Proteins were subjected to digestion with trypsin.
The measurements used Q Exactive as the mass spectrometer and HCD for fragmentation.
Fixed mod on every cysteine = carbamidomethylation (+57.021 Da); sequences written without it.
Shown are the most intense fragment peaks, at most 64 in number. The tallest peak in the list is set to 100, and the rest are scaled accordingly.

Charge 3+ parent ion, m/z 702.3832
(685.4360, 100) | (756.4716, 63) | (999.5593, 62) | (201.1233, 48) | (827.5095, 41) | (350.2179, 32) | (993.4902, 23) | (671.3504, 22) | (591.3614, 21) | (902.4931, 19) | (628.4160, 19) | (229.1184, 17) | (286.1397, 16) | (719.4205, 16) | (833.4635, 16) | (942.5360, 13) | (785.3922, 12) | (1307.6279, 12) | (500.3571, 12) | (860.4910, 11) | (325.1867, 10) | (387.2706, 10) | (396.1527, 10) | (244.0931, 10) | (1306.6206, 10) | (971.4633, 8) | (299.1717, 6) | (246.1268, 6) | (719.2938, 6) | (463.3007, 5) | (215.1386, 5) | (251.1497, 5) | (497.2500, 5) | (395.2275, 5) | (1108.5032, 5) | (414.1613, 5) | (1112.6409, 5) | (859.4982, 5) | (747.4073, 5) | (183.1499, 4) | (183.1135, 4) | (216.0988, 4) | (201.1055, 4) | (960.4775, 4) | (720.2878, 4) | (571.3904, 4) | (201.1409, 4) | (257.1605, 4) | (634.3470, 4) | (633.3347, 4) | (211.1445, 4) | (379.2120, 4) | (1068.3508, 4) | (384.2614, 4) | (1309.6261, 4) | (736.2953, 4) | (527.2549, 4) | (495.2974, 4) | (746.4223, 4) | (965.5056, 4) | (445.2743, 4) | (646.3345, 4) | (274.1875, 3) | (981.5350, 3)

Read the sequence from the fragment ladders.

From precursor m/z 702.3832 and charge 3+, the neutral mass comes to 2104.128 Da.

The y ladder begins at 19.018 (water plus a proton) and is read from the C-terminus:
y2 274.1875: +255.1697 = a gap, perhaps R + V
y3 387.2706: +113.0831 = L/I
y4 500.3571: +113.0865 = L/I
y5 571.3904: +71.0333 = A
y6 628.4160: +57.0256 = G
y7 685.4360: +57.0200 = G
y8 756.4716: +71.0356 = A
y9 827.5095: +71.0379 = A
y10 942.5360: +115.0265 = D
y11 999.5593: +57.0233 = G
y12 1112.6409: +113.0816 = L/I
Mass difference, last y ion to MH+: 992.49 = a gap of unknown composition

b series (read from the N-terminus; start 1.007, a proton):
b(n) 350.2179: +349.2106 = a gap of unknown composition
b(n) 463.3007: +113.0828 = L/I
b(n) 591.3614: +128.0607 = Q
b(n) 719.4205: +128.0591 = Q
b(n) 833.4635: +114.0430 = N
b(n) 993.4902: +160.0267 = C(+57.02)

These singly charged ions give only part of the sequence: [349.2106]LQQNCLGDAAGGALL[255.1697]. Each L may be isoleucine.

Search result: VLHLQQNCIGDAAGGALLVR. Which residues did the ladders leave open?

VLH weighs 349.211, for the gap of 349.2106.
VR weighs 255.170, for the gap of 255.1697.
Calculated mass 2104.121 Da; observed 2104.128 Da.

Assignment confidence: very high
Labelled peaks: 244.0931 internal-GDA | 251.1497 internal-LH | 257.1605 y2-NH3+ | 274.1875 y2+ | 299.1717 internal-GGAL | 350.2179 b3+ | 387.2706 y3+ | 463.3007 b4+ | 497.2500 b8++ | 500.3571 y4+ | 571.3904 y5+ | 591.3614 b5+ | 628.4160 y6+ | 685.4360 y7+ | 719.4205 b6+ | 756.4716 y8+ | 827.5095 y9+ | 833.4635 b7+ | 942.5360 y10+ | 993.4902 b8+ | 999.5593 y11+ | 1112.6409 y12+
Likely interfering peptide: DLGADPLNPTHWNPPSSAGR (3+), giving 229.1184 b2+ | 286.1397 b3+ | 671.3504 y7+ | 785.3922 y8+ | 971.4633 y9+ | 1306.6206 y12+